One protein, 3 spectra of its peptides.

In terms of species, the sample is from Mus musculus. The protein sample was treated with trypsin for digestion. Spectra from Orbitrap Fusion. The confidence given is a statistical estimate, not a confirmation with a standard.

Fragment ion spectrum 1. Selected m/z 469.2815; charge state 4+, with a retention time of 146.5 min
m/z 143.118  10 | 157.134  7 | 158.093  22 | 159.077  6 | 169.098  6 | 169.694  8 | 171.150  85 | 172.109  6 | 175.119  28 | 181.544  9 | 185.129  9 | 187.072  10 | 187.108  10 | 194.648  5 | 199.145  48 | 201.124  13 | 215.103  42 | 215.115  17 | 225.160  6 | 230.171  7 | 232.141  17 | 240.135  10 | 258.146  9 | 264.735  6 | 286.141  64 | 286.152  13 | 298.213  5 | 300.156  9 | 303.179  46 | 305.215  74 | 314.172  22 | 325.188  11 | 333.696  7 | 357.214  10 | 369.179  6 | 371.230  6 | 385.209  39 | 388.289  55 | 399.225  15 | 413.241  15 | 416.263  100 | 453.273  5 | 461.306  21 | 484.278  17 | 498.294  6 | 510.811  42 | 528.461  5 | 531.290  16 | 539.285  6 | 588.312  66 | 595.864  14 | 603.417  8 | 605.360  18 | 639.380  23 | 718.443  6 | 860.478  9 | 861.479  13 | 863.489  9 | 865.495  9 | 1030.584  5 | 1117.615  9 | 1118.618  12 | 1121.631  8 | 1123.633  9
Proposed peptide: VVVDALSGLK(tmtpro)GDLAGR 99%
What each peak is: y1 = 175.119 | y2 = 232.141 | y3 = 303.179 | y4 = 416.263 | y5 = 531.290 | y6 = 588.312 | y7 2+ = 510.811 | y9 2+ = 595.864 | y10 2+ = 639.380 | b2 = 199.145 | b3 = 298.213 | b4 = 413.241 | b5 = 484.278 | y1-NH3 = 158.093 | y2-NH3 = 215.115 | y3-NH3 = 286.152 | a2 = 171.150 | internal-AL-CO = 157.134 | internal-DA-CO = 159.077 | internal-AL = 185.129 | internal-DA = 187.072 | internal-VD-CO = 187.108 | internal-LS = 201.124 | internal-VD = 215.103 | internal-LSG-H2O = 240.135 | internal-LSG = 258.146 | internal-VDA = 286.141 | internal-DAL = 300.156 | internal-VVD = 314.172 | internal-LSGL = 371.230 | internal-VVDA = 385.209 | internal-VDAL = 399.225 | internal-GLK(tmtpro) = 603.417 | internal-K(tmtpro)GD = 605.360 | internal-LK(tmtpro)GD = 718.443 | whole tag = 305.215

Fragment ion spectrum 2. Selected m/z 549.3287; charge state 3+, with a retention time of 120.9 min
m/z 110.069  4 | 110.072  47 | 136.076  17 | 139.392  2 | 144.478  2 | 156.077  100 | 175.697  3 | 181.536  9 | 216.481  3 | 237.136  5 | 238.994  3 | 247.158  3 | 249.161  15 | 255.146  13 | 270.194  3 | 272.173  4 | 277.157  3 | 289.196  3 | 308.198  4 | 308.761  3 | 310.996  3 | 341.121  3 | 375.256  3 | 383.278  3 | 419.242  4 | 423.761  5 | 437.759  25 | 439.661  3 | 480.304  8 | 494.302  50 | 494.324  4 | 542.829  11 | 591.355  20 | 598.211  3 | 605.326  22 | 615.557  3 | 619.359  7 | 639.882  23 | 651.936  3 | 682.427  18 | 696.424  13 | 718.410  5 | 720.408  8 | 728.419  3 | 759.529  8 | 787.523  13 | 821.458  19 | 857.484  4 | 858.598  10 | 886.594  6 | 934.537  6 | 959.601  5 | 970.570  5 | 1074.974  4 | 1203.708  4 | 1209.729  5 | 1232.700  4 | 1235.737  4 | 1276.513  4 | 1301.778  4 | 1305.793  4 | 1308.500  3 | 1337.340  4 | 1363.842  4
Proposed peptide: (tmtpro)-GQDIRIPPPLVH 99%
What each peak is: y1 = 156.077 | y2 = 255.146 | b3 = 605.326 | b4 = 718.410 | b5 2+ = 437.759 | b6 2+ = 494.302 | b7 2+ = 542.829 | b8 2+ = 591.355 | b9 2+ = 639.882 | b10 2+ = 696.424 | y2-H2O = 237.136 | b5-NH3 = 857.484 | b6-NH3 = 970.570 | internal-IR = 270.194 | internal-IPP = 308.198 | internal-IRI = 383.278 | imm. H = 110.072

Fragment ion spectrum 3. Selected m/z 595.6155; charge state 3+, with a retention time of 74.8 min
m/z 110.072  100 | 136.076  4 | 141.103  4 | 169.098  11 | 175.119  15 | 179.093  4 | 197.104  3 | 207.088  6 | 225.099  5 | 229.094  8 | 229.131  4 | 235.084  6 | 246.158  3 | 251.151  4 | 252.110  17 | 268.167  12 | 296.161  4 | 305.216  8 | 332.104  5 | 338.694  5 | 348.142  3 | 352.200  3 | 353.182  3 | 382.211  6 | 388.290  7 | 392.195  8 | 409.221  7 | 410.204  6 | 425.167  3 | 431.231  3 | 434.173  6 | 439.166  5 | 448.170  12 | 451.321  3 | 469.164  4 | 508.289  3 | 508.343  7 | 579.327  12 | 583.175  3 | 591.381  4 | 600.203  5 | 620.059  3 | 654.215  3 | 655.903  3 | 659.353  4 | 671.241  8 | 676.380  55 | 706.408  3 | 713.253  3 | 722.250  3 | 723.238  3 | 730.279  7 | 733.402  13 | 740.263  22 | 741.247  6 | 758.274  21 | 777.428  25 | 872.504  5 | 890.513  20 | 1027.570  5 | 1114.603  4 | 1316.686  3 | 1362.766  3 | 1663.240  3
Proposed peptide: HNNCMASHLTPAVYAR 99%
What each peak is: y1 = 175.119 | y2 = 246.158 | y3 = 409.221 | y4 = 508.289 | y5 = 579.327 | y6 = 676.380 | y6 2+ = 338.694 | y7 = 777.428 | y8 = 890.513 | y9 = 1027.570 | y10 = 1114.603 | y12 = 1316.686 | b2 = 252.110 | b4 = 469.164 | b4 2+ = 235.084 | b5 = 600.203 | b6 = 671.241 | b7 = 758.274 | b8 2+ = 448.170 | y2-NH3 = 229.131 | y3-NH3 = 392.195 | y6-NH3 = 659.353 | y8-H2O = 872.504 | b3-H2O = 348.142 | b5-NH3 = 583.175 | b6-NH3 = 654.215 | b7-H2O = 740.263 | b7-NH3 = 741.247 | b8-H2O 2+ = 439.166 | a7 = 730.279 | internal-PA-CO = 141.103 | internal-PA = 169.098 | internal-SH-CO = 197.104 | internal-SH-H2O = 207.088 | internal-SH = 225.099 | internal-NN = 229.094 | internal-HL = 251.151 | internal-PAV = 268.167 | internal-NNC = 332.104 | internal-HLT = 352.200 | internal-PAVY = 431.231 | imm. H = 110.072 | imm. Y = 136.076

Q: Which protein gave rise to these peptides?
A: Creatine kinase U-type, mitochondrial (Ckmt1, P30275).

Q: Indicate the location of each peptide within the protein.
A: HNNCMASHLTPAVYAR (60-75), VVVDALSGLKGDLAGR (191-206), GQDIRIPPPLVH (404-415).

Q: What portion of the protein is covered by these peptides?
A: Covered: 44 of 418 residues = 11%.